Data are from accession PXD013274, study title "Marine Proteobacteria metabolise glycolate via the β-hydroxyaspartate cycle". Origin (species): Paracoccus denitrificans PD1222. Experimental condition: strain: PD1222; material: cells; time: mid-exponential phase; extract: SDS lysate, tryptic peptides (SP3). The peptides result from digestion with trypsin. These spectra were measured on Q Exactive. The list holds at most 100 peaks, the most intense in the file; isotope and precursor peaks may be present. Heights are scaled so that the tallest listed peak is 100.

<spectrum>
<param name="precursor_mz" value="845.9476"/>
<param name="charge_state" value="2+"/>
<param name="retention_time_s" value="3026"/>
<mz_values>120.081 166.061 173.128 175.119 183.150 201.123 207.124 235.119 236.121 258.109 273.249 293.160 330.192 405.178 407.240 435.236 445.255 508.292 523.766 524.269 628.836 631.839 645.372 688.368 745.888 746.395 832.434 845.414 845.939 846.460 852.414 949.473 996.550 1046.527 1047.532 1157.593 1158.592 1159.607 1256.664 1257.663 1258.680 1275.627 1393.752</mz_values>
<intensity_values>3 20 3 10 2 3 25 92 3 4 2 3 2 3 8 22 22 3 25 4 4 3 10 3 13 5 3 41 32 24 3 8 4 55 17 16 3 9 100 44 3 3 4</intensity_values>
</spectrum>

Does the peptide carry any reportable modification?
Nope.

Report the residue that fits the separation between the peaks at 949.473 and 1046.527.
The gap comes to 97.054. The residue that fits is proline (P), residue mass 97.053.

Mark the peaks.
175.119 y1, 508.292 y4, 852.414 y8, 949.473 y9, 1046.527 y10, 523.766 y10++, 1159.607 y11, 1256.664 y12, 628.836 y12++, 745.888 y14++, 201.123 b2, 435.236 b4, 645.372 b6, 688.368 y13-H2O++, 173.128 a2, 407.240 a4, 207.124 internal PH-CO, 235.119 internal PH, 445.255 internal IPHP, 236.121 internal PH isotope, 524.269 y10++ isotope, 746.395 y14++ isotope, 1047.532 y10 isotope, 1257.663 y12 isotope

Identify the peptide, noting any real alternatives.
SIPHPLPPGASEAYVR
ID confidence: confident, 99%
Next best: -
Probably co-isolated: AADFQPIDYPRPDGK [z=2] - 258.109 b3, 405.178 b4, 832.434 y7, 1157.593 y10